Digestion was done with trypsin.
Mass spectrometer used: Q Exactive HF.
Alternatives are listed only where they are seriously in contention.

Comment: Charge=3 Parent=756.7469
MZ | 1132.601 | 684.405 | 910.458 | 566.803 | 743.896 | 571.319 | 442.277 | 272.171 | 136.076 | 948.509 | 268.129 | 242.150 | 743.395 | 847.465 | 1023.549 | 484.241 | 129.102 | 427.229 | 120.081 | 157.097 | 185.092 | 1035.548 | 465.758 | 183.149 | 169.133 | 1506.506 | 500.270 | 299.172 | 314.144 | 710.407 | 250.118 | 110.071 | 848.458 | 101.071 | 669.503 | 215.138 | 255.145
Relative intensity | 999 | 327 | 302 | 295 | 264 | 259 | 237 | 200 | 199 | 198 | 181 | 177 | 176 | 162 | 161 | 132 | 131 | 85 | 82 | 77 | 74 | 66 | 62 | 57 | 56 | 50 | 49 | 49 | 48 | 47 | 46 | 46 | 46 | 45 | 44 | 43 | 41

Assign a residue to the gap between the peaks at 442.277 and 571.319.
gap=129.042; residue=glutamate (E); residue mass=129.043

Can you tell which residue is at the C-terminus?
Arginine, i.e. R.

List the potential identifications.
LQGQPISADLLPSTYIEGLPR [0.99]

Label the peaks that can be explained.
{"101.071": "Q immonium", "136.076": "Y immonium", "157.097": "internal-PS-CO", "185.092": "internal-PS", "242.150": "b2", "255.145": "y2-NH3", "272.171": "y2", "299.172": "b3", "314.144": "internal-QGQ", "427.229": "b4", "442.277": "y4", "465.758": "y8-H2O^2+", "484.241": "internal-PISAD", "566.803": "y10^2+", "571.319": "y5", "684.405": "y6", "847.465": "y7", "910.458": "b9", "948.509": "y8", "1023.549": "b10", "1035.548": "y9", "1132.601": "y10"}

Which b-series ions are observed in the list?
b2, b3, b4, b9 and b10.

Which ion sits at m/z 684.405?
Peak at m/z 684.405, assigned y6: the last 6 residues (IEGLPR), charge 1+.